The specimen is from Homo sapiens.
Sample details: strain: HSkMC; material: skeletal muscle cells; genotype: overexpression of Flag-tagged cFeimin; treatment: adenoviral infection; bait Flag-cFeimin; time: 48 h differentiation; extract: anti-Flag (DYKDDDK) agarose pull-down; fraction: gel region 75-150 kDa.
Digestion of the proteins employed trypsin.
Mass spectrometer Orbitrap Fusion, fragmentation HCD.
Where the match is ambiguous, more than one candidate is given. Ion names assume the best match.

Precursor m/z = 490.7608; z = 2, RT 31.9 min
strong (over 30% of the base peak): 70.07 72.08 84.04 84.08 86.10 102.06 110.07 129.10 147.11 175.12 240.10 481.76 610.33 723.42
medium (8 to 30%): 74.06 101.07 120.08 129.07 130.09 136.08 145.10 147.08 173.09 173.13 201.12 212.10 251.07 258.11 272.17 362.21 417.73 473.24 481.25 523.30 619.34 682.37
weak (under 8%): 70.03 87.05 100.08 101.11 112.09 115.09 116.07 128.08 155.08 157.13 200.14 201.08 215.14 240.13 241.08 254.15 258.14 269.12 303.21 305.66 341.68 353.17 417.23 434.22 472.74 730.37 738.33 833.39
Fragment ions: 175.12 y1 +R, 303.21 y2 +K, 523.30 y4 +GY, 610.33 y5 +S, 305.66 y5 2+, 723.42 y6 +L, 362.21 y6 2+, 258.11 b2 +EQ, 417.73 y7-NH3 2+, 240.10 b2-H2O, 241.08 b2-NH3, 102.06 a1, 481.76 p-H2O 2+, 84.04 immonium E-H2O, 84.08 immonium K-NH3, 86.10 immonium L/I, 101.07 immonium Q, 101.11 immonium K, 112.09 immonium R-NH3, 136.08 immonium Y
Top hit: EQLSGYKR (95%)
Modifications: none; Monoisotopic mass: 979.5087 Da; Bond coverage: 5 of 7; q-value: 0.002; From protein: Serine/threonine-protein kinase TAO2 (TAOK2, Q9UL54); Protein positions: 490-497; Observed mass: 979.507 Da; Order not fixed by the main ion series: E1-Q2, G5-Y6